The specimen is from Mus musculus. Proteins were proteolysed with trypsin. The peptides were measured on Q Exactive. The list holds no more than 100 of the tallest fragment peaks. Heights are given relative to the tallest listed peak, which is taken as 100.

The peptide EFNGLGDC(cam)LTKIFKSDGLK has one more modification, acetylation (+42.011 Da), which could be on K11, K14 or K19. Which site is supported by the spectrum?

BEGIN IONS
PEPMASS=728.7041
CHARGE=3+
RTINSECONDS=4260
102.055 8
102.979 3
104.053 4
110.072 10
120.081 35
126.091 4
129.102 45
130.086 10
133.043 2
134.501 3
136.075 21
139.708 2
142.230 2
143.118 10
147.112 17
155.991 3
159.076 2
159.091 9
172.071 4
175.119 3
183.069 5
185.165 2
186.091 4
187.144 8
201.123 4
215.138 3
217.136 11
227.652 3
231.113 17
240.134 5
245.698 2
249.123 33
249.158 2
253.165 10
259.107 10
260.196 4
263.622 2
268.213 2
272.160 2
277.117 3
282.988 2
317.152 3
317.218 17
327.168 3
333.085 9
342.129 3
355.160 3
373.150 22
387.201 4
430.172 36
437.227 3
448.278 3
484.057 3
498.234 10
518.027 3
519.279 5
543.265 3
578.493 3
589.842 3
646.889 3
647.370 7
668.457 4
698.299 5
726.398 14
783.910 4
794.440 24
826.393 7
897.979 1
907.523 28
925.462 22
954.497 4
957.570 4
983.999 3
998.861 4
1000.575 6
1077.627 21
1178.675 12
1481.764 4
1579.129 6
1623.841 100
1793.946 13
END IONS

Site assignment: K11 (EFNGLGDC(cam)LTK(ac)IFKSDGLK). Checked against y6 at 647.370, y7 at 794.440 and y8 at 907.523: K11 fits, no fit for K14. The evidence from y1 at 147.112, y7 at 794.440 and y8 at 907.523 fits K11 and not K19.

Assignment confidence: high, 99%
Peak identities:
a1 102.055
imm F 120.081
imm K(ac)-NH3 126.091
y1-H2O 129.102
y1-NH3 130.086
imm C(cam) 133.043
imm K(ac) 143.118
y1 147.112
int(NG) 172.071
int(LT-CO) 187.144
int(LT) 215.138
a2 249.123
b2-H2O 259.107
y2 260.196
int(TK(ac)) 272.160
b2 277.117
y3 317.218
int(GDC(cam)) 333.085
b3-H2O 373.150
b4-H2O 430.172
y5 519.279
y10(2+) 589.842
y6 647.370
y12(2+) 726.398
y13(2+) 783.910
y7 794.440
y8 907.523
y17(2+) 954.497
y9 1077.627
y10 1178.675
y14 1623.841
y16 1793.946